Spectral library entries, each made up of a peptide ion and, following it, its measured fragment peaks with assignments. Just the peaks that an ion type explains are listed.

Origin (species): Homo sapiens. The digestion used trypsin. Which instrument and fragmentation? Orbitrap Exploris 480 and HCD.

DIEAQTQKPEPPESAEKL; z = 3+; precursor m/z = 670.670
mz=200.101 ab=55 ann=internal-AQ
mz=201.123 ab=999 ann=a2
mz=212.102 ab=59 ann=internal-QT-H2O
mz=229.117 ab=324 ann=b2
mz=230.114 ab=110 ann=internal-QT
mz=260.196 ab=72 ann=y2
mz=358.159 ab=145 ann=b3
mz=429.199 ab=71 ann=b4
mz=435.732 ab=178 ann=y8^2
mz=547.310 ab=57 ann=y5
mz=612.828 ab=55 ann=y11^2
mz=727.372 ab=137 ann=y13^2
mz=773.399 ab=120 ann=y7
mz=782.391 ab=60 ann=y14-H2O^2
mz=782.891 ab=104 ann=y14-NH3^2
mz=783.393 ab=108 ann=y14-NH3^2 isotope
mz=791.399 ab=131 ann=y14^2
mz=802.368 ab=55 ann=b15-H2O^2
mz=826.922 ab=286 ann=y15^2
mz=870.459 ab=308 ann=y8
mz=882.940 ab=108 ann=y16-NH3^2
mz=891.448 ab=376 ann=y16^2
mz=1096.547 ab=294 ann=y10
Est. probability: 99%

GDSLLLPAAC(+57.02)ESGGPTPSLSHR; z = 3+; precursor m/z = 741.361
mz=110.071 ab=90 ann=imm(H)
mz=175.118 ab=59 ann=y1
mz=240.134 ab=84 ann=internal-PAA
mz=242.076 ab=65 ann=b3-H2O
mz=260.085 ab=85 ann=b3
mz=314.206 ab=83 ann=internal-SLL
mz=355.161 ab=141 ann=b4-H2O
mz=373.173 ab=98 ann=b4
mz=399.216 ab=83 ann=y3
mz=458.261 ab=79 ann=a5
mz=468.246 ab=107 ann=b5-H2O
mz=486.255 ab=164 ann=b5
mz=571.344 ab=59 ann=a6
mz=599.339 ab=106 ann=b6
mz=696.376 ab=226 ann=y6
mz=728.333 ab=69 ann=y14^2
mz=803.386 ab=61 ann=y16-H2O^2
mz=803.875 ab=70 ann=y16-NH3^2
mz=812.378 ab=999 ann=y16^2
mz=868.917 ab=329 ann=y17^2
mz=894.476 ab=81 ann=y8
mz=925.461 ab=104 ann=y18^2
mz=925.965 ab=169 ann=y18^2 isotope
mz=1008.524 ab=119 ann=y10
mz=1095.556 ab=173 ann=y11
mz=1224.596 ab=78 ann=y12
mz=1384.610 ab=82 ann=y13
Est. probability: 99%